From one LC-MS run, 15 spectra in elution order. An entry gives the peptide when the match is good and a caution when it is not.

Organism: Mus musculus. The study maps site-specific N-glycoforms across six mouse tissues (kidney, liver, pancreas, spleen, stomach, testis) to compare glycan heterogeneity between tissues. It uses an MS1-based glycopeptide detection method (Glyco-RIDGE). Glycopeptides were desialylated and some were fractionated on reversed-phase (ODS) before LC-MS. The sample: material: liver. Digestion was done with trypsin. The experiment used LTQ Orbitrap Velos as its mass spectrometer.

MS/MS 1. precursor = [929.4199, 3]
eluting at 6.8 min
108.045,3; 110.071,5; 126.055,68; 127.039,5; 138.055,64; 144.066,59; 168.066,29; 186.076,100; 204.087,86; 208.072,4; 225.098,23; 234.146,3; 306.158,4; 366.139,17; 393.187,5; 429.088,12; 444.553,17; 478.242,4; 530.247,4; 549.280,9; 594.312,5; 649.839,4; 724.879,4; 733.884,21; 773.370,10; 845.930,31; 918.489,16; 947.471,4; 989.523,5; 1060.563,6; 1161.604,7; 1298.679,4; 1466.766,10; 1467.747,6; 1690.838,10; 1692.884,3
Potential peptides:
1. SHPAHTAAPQVTSTASK plus O-linked sugar of composition HexNAc3Hex3 (+1095.397 Da), site not determined (90%)
Peak assignments:
mz,ion
234.146,y2 +SK
594.312,y6
918.489,y9 +PQV
989.523,y10 +A
1060.563,y11 +A
1161.604,y12 +T
1298.679,y13 +H
649.839,y13(2+)
1466.766,y15 +PA
733.884,y15(2+)
225.098,b2 +SH
393.187,b4 +PA
530.247,b5 +H
773.370,b8 +TAA
549.280,b11(2+) +PQV
724.879,y15-18(2+)
138.055,HexNAc fragment oxonium
144.066,HexNAc fragment oxonium
168.066,HexNAc-2H2O oxonium
186.076,HexNAc-H2O oxonium
204.087,HexNAc oxonium
366.139,HexHexNAc oxonium
845.930,Y0(2+)
947.471,Y1(2+)
1690.838,Y0
306.158,int HPA
478.242,int PAHTA
110.071,imm H

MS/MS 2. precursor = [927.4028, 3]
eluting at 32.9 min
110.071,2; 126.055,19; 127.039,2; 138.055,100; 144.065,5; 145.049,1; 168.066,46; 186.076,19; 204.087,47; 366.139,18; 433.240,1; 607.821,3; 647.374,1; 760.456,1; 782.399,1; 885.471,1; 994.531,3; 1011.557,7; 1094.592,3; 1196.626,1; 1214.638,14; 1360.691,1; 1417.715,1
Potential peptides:
1. HN(HexNAc4Hex5Fuc1)LTITQGK (90%)
Calculated mass: 2779.1904 Da; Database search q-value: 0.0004
Peak assignments:
mz,ion
433.240,y4
647.374,y6 +TI
760.456,y7 +L
138.055,HexNAc fragment oxonium
144.065,HexNAc fragment oxonium
168.066,HexNAc-2H2O oxonium
186.076,HexNAc-H2O oxonium
204.087,HexNAc oxonium
366.139,HexHexNAc oxonium
607.821,Y1(2+)
782.399,Y2+Fuc(2+)
1011.557,Y0
1214.638,Y1
1360.691,Y1+Fuc
1417.715,Y2
110.071,imm H

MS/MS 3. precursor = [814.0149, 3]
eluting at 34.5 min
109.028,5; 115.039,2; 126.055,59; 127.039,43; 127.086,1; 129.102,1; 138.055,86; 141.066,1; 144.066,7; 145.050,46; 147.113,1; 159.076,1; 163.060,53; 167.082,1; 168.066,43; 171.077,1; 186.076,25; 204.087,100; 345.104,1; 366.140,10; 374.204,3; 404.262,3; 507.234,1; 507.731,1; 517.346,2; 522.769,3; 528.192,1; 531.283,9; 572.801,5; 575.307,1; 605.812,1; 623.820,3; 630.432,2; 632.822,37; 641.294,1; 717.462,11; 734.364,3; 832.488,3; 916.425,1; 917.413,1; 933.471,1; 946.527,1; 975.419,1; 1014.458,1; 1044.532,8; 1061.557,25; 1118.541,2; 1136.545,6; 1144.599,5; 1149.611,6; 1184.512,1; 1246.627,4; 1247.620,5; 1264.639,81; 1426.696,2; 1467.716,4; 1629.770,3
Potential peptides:
1. DN(HexNAc2Hex6)DSLITRK (90%)
Calculated mass: 2439.0270 Da; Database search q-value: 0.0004
Peak assignments:
mz,ion
147.113,y1 +K
404.262,y3 +TR
517.346,y4 +I
630.432,y5 +L
717.462,y6 +S
832.488,y7 +D
946.527,y8 +N
345.104,b3 +DND
129.102,y1-18
138.055,HexNAc fragment oxonium
144.066,HexNAc fragment oxonium
168.066,HexNAc-2H2O oxonium
186.076,HexNAc-H2O oxonium
204.087,HexNAc oxonium
366.140,HexHexNAc oxonium
528.192,Hex2HexNAc oxonium
531.283,Y0(2+)
632.822,Y1(2+)
734.364,Y2(2+)
1061.557,Y0
1264.639,Y1
1467.716,Y2
1629.770,Y3

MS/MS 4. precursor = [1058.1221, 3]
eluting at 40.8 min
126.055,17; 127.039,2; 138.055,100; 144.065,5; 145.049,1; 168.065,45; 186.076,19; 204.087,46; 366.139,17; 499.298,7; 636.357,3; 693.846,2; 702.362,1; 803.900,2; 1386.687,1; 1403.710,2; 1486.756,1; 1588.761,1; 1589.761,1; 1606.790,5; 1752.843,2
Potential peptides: not identified

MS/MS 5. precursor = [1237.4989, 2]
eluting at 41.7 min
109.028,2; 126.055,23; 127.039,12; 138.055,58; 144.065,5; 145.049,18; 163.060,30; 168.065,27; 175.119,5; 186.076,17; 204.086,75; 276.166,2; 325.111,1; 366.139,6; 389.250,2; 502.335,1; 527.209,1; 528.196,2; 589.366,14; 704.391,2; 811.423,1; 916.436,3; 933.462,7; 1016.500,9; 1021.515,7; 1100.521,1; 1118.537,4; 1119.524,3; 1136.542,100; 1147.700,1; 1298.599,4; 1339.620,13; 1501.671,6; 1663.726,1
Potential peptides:
1. DN(HexNAc2Hex7)DSLITR (90%)
Calculated mass: 2472.9848 Da; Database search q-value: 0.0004
Peak assignments:
mz,ion
175.119,y1 +R
276.166,y2 +T
389.250,y3 +I
502.335,y4 +L
589.366,y5 +S
704.391,y6 +D
527.209,b5-18
138.055,HexNAc fragment oxonium
144.065,HexNAc fragment oxonium
168.065,HexNAc-2H2O oxonium
186.076,HexNAc-H2O oxonium
204.086,HexNAc oxonium
366.139,HexHexNAc oxonium
528.196,Hex2HexNAc oxonium
933.462,Y0
1136.542,Y1
1339.620,Y2
1501.671,Y3
1663.726,Y4

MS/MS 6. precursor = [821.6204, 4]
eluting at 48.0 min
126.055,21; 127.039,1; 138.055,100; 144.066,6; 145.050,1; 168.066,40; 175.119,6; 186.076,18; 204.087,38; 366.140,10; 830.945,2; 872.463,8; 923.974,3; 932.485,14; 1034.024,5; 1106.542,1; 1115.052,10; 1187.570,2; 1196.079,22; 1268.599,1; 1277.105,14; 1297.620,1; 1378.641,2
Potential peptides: no confident match

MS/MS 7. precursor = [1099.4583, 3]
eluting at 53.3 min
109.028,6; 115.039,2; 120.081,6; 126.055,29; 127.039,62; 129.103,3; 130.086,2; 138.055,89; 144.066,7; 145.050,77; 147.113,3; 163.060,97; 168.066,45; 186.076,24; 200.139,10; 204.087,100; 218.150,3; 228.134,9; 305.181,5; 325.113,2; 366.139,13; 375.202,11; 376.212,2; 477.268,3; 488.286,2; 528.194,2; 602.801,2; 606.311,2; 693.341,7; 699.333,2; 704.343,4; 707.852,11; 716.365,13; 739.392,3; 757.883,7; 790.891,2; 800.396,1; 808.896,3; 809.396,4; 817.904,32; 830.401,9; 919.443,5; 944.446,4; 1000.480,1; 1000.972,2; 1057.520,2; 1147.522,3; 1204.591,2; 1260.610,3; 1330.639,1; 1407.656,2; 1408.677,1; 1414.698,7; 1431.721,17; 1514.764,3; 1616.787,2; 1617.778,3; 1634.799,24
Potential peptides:
1. NLFLN(HexNAc2Hex9)HSETASAK (90%)
Calculated mass: 3295.3496 Da; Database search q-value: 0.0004
Peak assignments:
mz,ion
147.113,y1 +K
218.150,y2 +A
305.181,y3 +S
477.268,y5 +TA
606.311,y6 +E
693.341,y7 +S
830.401,y8 +H
944.446,y9 +N
1057.520,y10 +L
1204.591,y11 +F
602.801,y11(2+)
228.134,b2 +NL
375.202,b3 +F
488.286,b4 +L
739.392,b6 +NH
129.103,y1-18
130.086,y1-17
809.396,b7-17
200.139,a2
138.055,HexNAc fragment oxonium
144.066,HexNAc fragment oxonium
168.066,HexNAc-2H2O oxonium
186.076,HexNAc-H2O oxonium
204.087,HexNAc oxonium
366.139,HexHexNAc oxonium
528.194,Hex2HexNAc oxonium
716.365,Y0(2+)
817.904,Y1(2+)
919.443,Y2(2+)
1000.480,Y3(2+)
1431.721,Y0
1634.799,Y1
120.081,imm F

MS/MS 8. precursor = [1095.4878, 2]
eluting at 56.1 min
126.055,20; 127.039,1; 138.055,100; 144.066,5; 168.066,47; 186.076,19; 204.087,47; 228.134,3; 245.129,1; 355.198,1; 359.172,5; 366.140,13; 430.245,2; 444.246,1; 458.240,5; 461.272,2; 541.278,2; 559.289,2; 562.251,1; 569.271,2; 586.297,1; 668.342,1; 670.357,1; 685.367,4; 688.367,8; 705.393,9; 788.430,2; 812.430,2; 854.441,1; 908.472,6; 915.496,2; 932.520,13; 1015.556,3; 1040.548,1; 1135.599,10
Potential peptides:
1. VQPFN(HexNAc3Hex4)VTK (90%)
Calculated mass: 2188.9621 Da; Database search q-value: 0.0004
Peak assignments:
mz,ion
461.272,y4
705.393,y6 +PF
228.134,b2 +VQ
586.297,b5 +PFN
685.367,b6 +V
444.246,y4-17
688.367,y6-17
569.271,b5-17
668.342,b6-17
138.055,HexNAc fragment oxonium
144.066,HexNAc fragment oxonium
168.066,HexNAc-2H2O oxonium
186.076,HexNAc-H2O oxonium
204.087,HexNAc oxonium
366.140,HexHexNAc oxonium
932.520,Y0
1135.599,Y1
245.129,int PF
359.172,int PFN
458.240,int PFNV
559.289,int PFNVT

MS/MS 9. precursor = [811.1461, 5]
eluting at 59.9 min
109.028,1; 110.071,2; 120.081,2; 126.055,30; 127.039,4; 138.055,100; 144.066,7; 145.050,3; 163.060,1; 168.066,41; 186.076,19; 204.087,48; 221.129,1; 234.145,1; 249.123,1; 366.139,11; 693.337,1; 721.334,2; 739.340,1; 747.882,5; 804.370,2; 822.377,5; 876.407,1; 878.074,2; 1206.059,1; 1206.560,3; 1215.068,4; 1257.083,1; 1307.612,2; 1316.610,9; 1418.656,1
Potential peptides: no reliable match

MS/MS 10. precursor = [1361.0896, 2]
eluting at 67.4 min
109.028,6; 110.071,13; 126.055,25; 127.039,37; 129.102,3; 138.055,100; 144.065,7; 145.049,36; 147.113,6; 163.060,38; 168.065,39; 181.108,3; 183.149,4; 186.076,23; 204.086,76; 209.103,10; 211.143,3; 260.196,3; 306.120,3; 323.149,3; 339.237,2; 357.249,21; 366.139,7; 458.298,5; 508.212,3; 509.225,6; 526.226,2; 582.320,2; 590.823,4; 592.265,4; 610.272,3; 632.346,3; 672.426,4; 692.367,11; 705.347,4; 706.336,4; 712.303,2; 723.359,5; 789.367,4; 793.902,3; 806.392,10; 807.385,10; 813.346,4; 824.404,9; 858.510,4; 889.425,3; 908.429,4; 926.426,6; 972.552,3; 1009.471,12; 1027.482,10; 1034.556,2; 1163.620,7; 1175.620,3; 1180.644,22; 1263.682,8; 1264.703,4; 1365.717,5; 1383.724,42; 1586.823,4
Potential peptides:
1. HAN(HexNAc2Hex7)WTLTPLK (90%)
Calculated mass: 2720.1686 Da; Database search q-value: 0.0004
Peak assignments:
mz,ion
147.113,y1 +K
260.196,y2 +L
357.249,y3 +P
458.298,y4 +T
672.426,y6 +TL
858.510,y7 +W
972.552,y8 +N
209.103,b2 +HA
323.149,b3 +N
509.225,b4 +W
610.272,b5 +T
723.359,b6 +L
824.404,b7 +T
129.102,y1-18
339.237,y3-18
306.120,b3-17
592.265,b5-18
705.347,b6-18
706.336,b6-17
806.392,b7-18
807.385,b7-17
181.108,a2
138.055,HexNAc fragment oxonium
144.065,HexNAc fragment oxonium
168.065,HexNAc-2H2O oxonium
186.076,HexNAc-H2O oxonium
204.086,HexNAc oxonium
366.139,HexHexNAc oxonium
590.823,Y0(2+)
692.367,Y1(2+)
793.902,Y2(2+)
1180.644,Y0
1383.724,Y1
1586.823,Y2
183.149,int PL-28
211.143,int PL
110.071,imm H

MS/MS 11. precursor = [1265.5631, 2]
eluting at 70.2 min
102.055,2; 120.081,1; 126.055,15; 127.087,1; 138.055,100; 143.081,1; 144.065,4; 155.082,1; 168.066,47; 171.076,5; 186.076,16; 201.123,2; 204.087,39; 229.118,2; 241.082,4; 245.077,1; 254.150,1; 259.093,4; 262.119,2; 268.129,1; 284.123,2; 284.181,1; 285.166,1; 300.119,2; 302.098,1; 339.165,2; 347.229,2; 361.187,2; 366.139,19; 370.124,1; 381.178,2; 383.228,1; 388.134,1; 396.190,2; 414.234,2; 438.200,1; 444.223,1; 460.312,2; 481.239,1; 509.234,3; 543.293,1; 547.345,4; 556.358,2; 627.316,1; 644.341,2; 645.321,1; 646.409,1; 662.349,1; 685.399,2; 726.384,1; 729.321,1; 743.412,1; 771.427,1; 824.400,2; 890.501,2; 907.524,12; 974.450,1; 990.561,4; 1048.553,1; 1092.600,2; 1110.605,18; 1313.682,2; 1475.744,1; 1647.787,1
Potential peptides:
1. FN(HexNAc4Hex5)VSLTVK (90%)
Calculated mass: 2529.0991 Da; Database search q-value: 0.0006
Peak assignments:
mz,ion
347.229,y3 +TVK
460.312,y4 +L
547.345,y5 +S
646.409,y6 +V
262.119,b2 +FN
361.187,b3 +V
662.349,b6 +SLT
543.293,b5-18
644.341,b6-18
645.321,b6-17
743.412,b7-18
138.055,HexNAc fragment oxonium
144.065,HexNAc fragment oxonium
168.066,HexNAc-2H2O oxonium
186.076,HexNAc-H2O oxonium
204.087,HexNAc oxonium
366.139,HexHexNAc oxonium
907.524,Y0
1110.605,Y1
1313.682,Y2
1475.744,Y3
201.123,int SL
414.234,int NVSL
120.081,imm F

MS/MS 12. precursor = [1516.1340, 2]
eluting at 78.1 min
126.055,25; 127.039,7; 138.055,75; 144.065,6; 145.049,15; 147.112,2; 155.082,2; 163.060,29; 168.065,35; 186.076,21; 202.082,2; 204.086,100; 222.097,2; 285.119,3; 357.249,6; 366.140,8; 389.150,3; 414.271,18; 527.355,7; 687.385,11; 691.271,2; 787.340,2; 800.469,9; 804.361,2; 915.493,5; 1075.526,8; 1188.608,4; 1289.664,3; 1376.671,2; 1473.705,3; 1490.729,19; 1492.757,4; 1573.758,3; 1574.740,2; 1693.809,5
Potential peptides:
1. N(HexNAc2Hex7)STLC(cam)DLC(cam)IGPLK (90%)
Calculated mass: 3030.2554 Da; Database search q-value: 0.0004
Peak assignments:
mz,ion
147.112,y1 +K
357.249,y3 +PL
414.271,y4 +G
527.355,y5 +I
687.385,y6 +C(cam)
800.469,y7 +L
915.493,y8 +D
1075.526,y9 +C(cam)
1188.608,y10 +L
1289.664,y11 +T
202.082,b2 +NS
691.271,b6
804.361,b7 +L
285.119,b3-18
138.055,HexNAc fragment oxonium
144.065,HexNAc fragment oxonium
168.065,HexNAc-2H2O oxonium
186.076,HexNAc-H2O oxonium
204.086,HexNAc oxonium
366.140,HexHexNAc oxonium
1490.729,Y0
1693.809,Y1
155.082,int GP
389.150,int LC(cam)D

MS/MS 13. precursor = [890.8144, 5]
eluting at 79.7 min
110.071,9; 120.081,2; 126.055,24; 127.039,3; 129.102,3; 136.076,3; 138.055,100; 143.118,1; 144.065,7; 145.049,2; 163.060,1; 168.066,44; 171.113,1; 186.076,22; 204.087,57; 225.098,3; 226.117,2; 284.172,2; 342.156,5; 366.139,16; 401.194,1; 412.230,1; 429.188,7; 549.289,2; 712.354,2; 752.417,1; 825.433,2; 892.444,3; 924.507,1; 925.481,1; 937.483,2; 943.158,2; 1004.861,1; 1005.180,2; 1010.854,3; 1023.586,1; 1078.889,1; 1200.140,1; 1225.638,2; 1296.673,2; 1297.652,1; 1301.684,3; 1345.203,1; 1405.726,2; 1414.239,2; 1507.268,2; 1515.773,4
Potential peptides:
1. FGHSPLIN(HexNAc4Hex5)LTGGLSHASDVVLYHQHK (90%)
Calculated mass: 4449.0382 Da; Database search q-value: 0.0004
Peak assignments:
mz,ion
284.172,y2 +HK
412.230,y3 +Q
549.289,y4 +H
712.354,y5 +Y
825.433,y6 +L
924.507,y7 +V
1023.586,y8 +V
1225.638,y10 +SD
1296.673,y11 +A
1200.140,y22(2+)
342.156,b3 +FGH
429.188,b4 +S
752.417,b7 +PLI
129.102,y1-18
401.194,a4
138.055,HexNAc fragment oxonium
144.065,HexNAc fragment oxonium
168.066,HexNAc-2H2O oxonium
186.076,HexNAc-H2O oxonium
204.087,HexNAc oxonium
366.139,HexHexNAc oxonium
943.158,Y0(3+)
1010.854,Y1(3+)
1414.239,Y0(2+)
1515.773,Y1(2+)
143.118,int GL-28
171.113,int GL
225.098,int HS
110.071,imm H
120.081,imm F
136.076,imm Y

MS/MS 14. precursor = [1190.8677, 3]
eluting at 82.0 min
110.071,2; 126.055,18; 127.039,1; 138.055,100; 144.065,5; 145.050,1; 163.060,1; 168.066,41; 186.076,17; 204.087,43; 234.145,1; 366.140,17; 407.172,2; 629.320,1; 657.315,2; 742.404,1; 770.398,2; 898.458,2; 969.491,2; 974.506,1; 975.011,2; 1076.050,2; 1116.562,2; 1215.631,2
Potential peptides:
1. YWGIHLQAFVQN(HexNAc4Hex5)GTVSK (90%)
Calculated mass: 3569.5819 Da; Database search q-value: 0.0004
Peak assignments:
mz,ion
234.145,y2 +SK
407.172,b3 +YWG
657.315,b5 +IH
770.398,b6 +L
898.458,b7 +Q
969.491,b8 +A
1116.562,b9 +F
1215.631,b10 +V
629.320,a5
742.404,a6
138.055,HexNAc fragment oxonium
144.065,HexNAc fragment oxonium
168.066,HexNAc-2H2O oxonium
186.076,HexNAc-H2O oxonium
204.087,HexNAc oxonium
366.140,HexHexNAc oxonium
974.506,Y0(2+)
1076.050,Y1(2+)
110.071,imm H
975.011,Y0(2+) isotope

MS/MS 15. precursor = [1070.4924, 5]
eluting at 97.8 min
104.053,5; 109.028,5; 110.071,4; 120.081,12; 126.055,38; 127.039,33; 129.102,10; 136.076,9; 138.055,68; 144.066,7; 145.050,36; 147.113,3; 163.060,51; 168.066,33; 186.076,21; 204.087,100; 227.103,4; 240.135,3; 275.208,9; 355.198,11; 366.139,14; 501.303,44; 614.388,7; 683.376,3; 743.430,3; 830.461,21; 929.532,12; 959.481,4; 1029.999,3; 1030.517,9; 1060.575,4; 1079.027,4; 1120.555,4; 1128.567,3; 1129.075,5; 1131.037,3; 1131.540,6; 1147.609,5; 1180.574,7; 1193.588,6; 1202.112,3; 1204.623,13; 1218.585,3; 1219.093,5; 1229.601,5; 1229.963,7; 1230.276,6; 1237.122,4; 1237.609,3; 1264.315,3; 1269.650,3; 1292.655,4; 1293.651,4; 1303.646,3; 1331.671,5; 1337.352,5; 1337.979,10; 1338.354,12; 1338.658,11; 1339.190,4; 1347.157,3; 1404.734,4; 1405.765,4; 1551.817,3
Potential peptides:
1. KPLSQEFEAYVN(HexNAc2Hex7)ASGEHGIVVFSLGSMVSEIPEKK as its M+1 isotope (90%)
Calculated mass: 5346.4522 Da; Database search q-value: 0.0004
Peak assignments:
mz,ion
147.113,y1 +K
275.208,y2 +K
501.303,y4 +PE
614.388,y5 +I
743.430,y6 +E
830.461,y7 +S
929.532,y8 +V
1060.575,y9 +M
1147.609,y10 +S
1204.623,y11 +G
1404.734,y13 +SL
1551.817,y14 +F
683.376,b6
959.481,b8 +FE
1030.517,b9 +A
1193.588,b10 +Y
1292.655,b11 +V
1079.027,b20(2+)
1128.567,b21(2+) +V
1202.112,b22(2+) +F
129.102,y1-18
1237.122,b23-17(2+)
1293.651,b24-17(2+)
138.055,HexNAc fragment oxonium
144.066,HexNAc fragment oxonium
168.066,HexNAc-2H2O oxonium
186.076,HexNAc-H2O oxonium
204.087,HexNAc oxonium
366.139,HexHexNAc oxonium
1269.650,Y0(3+)
1337.352,Y1(3+)
227.103,int PE
355.198,int PEK
104.053,imm M
110.071,imm H
120.081,imm F
136.076,imm Y
1129.075,b21(2+) isotope